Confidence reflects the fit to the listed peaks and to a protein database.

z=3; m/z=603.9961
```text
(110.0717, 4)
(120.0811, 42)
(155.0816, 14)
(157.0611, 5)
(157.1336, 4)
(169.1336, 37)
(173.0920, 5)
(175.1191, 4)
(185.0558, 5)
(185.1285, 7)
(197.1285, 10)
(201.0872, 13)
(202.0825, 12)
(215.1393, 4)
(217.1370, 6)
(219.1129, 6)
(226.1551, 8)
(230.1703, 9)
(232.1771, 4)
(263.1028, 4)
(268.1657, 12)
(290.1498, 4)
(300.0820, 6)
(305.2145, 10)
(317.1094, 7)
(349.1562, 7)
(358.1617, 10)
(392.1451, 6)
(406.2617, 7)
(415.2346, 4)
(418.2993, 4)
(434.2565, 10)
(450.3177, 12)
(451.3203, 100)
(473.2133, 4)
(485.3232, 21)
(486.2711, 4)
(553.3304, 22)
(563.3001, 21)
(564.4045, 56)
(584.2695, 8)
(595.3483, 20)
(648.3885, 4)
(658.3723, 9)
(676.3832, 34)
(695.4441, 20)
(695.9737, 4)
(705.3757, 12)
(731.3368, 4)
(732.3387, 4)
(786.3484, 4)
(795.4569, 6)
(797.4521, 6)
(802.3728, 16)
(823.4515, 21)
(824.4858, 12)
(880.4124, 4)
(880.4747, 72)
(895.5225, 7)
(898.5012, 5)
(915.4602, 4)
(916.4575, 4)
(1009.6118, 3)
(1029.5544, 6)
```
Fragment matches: 451.3203 y1 +K[TMTpro] | 564.4045 y2 +L | 695.4441 y3 +M | 824.4858 y4 +E | 895.5225 y5 +A | 202.0825 b2 +SN | 317.1094 b3 +D | 584.2695 b6 +PVA | 731.3368 b7 +F | 802.3728 b8 +A | 915.4602 b9 +L | 185.0558 b2-NH3 | 300.0820 b3-NH3 | 268.1657 int(PVA) | 290.1498 int(AFA) | 415.2346 int(PVAF) | 486.2711 int(PVAFA) | 120.0811 F immonium | 305.2145 whole tag | 916.4575 b9 iso1
Proposed sequence: SNDPVAFALAEMLK[TMTpro] (confidence 99%)
Modifications: a TMTpro tag on K14
Cleavages seen: 10 of 13
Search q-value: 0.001
From protein: Tropomodulin-1 isoform X2 (TMOD1, A0A9F5JAH7)
Protein positions: 235-248
Species: Python bivittatus
Order not shown by the fragments: S1-N2, P4-A6

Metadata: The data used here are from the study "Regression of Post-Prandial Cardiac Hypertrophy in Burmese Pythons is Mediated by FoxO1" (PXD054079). organism=Python bivittatus. The study asks how post-prandial cardiac hypertrophy in Burmese pythons regresses during fasting after a meal. Python ventricular tissue from several feeding timepoints (2 pythons per timepoint, 2 preparations per ventricle) was profiled by TMT-based proteomics alongside transcriptomics, and FoxO1 function was tested in cultured cardiomyocytes treated with post-fed python plasma. The sample: material: heart ventricle tissue; mixed: pooled feeding timepoints (TMT multiplex). enzyme=trypsin. The mass spectrometer was Q Exactive HF-X. Fragment m/z values are singly charged equivalents where a charge could be assigned, and as recorded otherwise.